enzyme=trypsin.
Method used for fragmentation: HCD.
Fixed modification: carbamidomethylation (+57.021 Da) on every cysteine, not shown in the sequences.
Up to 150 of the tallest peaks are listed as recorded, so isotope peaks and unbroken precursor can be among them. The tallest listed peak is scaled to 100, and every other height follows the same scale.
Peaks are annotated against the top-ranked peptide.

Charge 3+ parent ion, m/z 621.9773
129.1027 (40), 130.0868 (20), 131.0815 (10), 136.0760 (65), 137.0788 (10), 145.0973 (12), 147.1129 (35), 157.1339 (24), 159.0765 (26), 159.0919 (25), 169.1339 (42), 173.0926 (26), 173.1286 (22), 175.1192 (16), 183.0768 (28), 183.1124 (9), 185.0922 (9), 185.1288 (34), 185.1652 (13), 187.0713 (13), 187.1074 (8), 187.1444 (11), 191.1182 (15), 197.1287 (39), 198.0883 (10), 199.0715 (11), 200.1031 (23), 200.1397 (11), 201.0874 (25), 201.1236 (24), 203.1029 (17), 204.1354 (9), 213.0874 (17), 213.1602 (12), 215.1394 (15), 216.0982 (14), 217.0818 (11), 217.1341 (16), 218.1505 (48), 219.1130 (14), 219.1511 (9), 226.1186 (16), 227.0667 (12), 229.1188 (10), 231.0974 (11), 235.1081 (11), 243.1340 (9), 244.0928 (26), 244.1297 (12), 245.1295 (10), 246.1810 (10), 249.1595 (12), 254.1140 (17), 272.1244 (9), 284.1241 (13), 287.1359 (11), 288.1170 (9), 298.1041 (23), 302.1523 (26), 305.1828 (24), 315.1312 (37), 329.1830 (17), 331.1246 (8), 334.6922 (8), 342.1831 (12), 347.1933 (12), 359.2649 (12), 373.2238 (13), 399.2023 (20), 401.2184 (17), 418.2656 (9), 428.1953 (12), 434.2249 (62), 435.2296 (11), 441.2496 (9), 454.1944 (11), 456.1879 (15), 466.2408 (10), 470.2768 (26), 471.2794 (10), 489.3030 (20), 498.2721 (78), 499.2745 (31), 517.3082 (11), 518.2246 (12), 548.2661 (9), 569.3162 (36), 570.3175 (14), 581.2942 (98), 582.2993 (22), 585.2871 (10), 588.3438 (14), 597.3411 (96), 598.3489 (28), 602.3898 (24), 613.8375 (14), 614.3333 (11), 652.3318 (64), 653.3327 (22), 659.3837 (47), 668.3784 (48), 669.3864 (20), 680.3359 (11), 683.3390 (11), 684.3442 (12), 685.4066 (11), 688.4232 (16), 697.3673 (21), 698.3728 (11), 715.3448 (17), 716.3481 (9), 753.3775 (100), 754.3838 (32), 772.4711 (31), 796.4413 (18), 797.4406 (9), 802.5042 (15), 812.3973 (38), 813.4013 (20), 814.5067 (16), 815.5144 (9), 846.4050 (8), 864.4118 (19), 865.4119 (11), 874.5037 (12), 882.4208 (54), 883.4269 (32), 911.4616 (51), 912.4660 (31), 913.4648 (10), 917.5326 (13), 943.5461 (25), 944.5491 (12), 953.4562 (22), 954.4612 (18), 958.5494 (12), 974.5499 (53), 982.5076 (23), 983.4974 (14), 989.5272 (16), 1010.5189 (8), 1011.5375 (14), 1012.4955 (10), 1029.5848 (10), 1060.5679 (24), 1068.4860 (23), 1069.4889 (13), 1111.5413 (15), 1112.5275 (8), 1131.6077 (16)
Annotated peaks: 147.1129 (y1 +K); 218.1505 (y2 +A); 347.1933 (y3 +E); 434.2249 (y4 +S); 581.2942 (y5 +F); 652.3318 (y6 +A); 753.3775 (y7 +T); 882.4208 (y8 +E); 953.4562 (y9 +A); 1068.4860 (y10 +D); 197.1287 (b2 +VP); 441.2496 (b4 +PF); 498.2721 (b5 +G); 597.3411 (b6 +V); 668.3784 (b7 +A); 796.4413 (b8 +Q); 911.4616 (b9 +D); 982.5076 (b10 +A); 1111.5413 (b11 +E); 129.1027 (y1-18); 130.0868 (y1-17); 200.1397 (y2-18); 201.1236 (y2-17); 329.1830 (y3-18); 864.4118 (y8-18); 169.1339 (a2); 470.2768 (a5); 145.0973 (internal TA-28); 159.0765 (internal DA-28); 173.0926 (internal TA); 183.0768 (internal AE-18); 187.0713 (internal DA); 191.1182 (internal AF-28); 199.0715 (internal SE-18); 200.1031 (internal AQ); 201.0874 (internal AE); 203.1029 (internal ET-28); 213.0874 (internal ET-18); 216.0982 (internal QD-28); 217.0818 (internal SE); 217.1341 (internal PF-28); 219.1130 (internal AF); 231.0974 (internal ET); 235.1081 (internal FS); 244.0928 (internal QD); 245.1295 (internal PF); 288.1170 (internal SEA); 302.1523 (internal PFG); 315.1312 (internal AQD); 342.1831 (internal PPF); 399.2023 (internal PPFG); 401.2184 (internal PFGV); 219.1511 (y2 13C); 435.2296 (y4 13C); 471.2794 (a5 13C); 499.2745 (b5 13C); 582.2993 (y5 13C); 598.3489 (b6 13C); 653.3327 (y6 13C); 669.3864 (b7 13C); 754.3838 (y7 13C); 797.4406 (b8 13C); 865.4119 (y8-18 13C); 883.4269 (y8 13C); 912.4660 (b9 13C); 913.4648 (b9 13C2); 954.4612 (y9 13C); 1069.4889 (y10 13C)
Proposed sequence: VPPFGVAQDAETAFSEAK
Confidence: 0.95
Monoisotopic mass: 1862.9050 Da
Backbone bonds with an ion: 15 of 17
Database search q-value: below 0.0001
Observed mass: 1862.910 Da
Order not shown by the fragments: V1-P2, P3-F4